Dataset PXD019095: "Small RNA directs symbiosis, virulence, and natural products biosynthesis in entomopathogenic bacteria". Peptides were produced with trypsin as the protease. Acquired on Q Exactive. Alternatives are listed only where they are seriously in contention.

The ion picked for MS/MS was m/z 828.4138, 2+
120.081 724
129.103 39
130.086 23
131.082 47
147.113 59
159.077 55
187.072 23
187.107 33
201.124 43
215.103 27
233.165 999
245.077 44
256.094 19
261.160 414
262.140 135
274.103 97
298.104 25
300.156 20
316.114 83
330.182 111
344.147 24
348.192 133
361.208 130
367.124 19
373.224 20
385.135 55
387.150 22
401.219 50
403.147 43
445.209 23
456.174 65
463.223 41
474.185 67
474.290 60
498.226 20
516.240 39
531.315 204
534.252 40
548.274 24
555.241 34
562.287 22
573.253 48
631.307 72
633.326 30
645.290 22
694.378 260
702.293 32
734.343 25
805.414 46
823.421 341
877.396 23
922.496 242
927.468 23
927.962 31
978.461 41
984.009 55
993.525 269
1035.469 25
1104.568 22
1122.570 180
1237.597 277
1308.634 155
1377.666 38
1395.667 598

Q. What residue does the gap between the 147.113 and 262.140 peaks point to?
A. The spacing comes out at 115.027. That corresponds to aspartate (D), residue mass 115.027.

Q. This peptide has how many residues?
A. 15 residues in total.

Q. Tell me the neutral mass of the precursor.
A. Mass (neutral) 1654.813 Da, computed as (m/z − 1.00728) × 2.

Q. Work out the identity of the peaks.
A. {"233.165": "a2", "120.081": "F immonium", "1395.667": "y13", "261.160": "b2", "823.421": "y7", "1237.597": "y11", "993.525": "y9", "694.378": "y6", "922.496": "y8", "531.315": "y5", "1122.570": "y10", "1308.634": "y12", "262.140": "y2", "348.192": "b3", "361.208": "y3", "330.182": "b3-18", "274.103": "SAD internal", "316.114": "ADE internal", "474.290": "y4", "147.113": "y1", "159.077": "SA internal", "401.219": "b4-18", "131.082": "SA-28 internal", "805.414": "y7-18", "245.077": "DE internal", "201.124": "LS internal", "403.147": "SADE internal", "463.223": "AVEY internal", "534.252": "b5", "516.240": "b5-18", "129.103": "y1-18", "1377.666": "y13-18", "187.107": "VD-28 internal", "215.103": "VD internal", "298.104": "ADE-18 internal", "734.343": "b7", "187.072": "AD internal", "130.086": "y1-17", "645.290": "b6-18", "387.150": "ADEA internal", "1104.568": "y10-18", "300.156": "EAV internal", "256.094": "SAD-18 internal"}

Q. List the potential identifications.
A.
1) FLSADEAVEYGLVDK: 0.99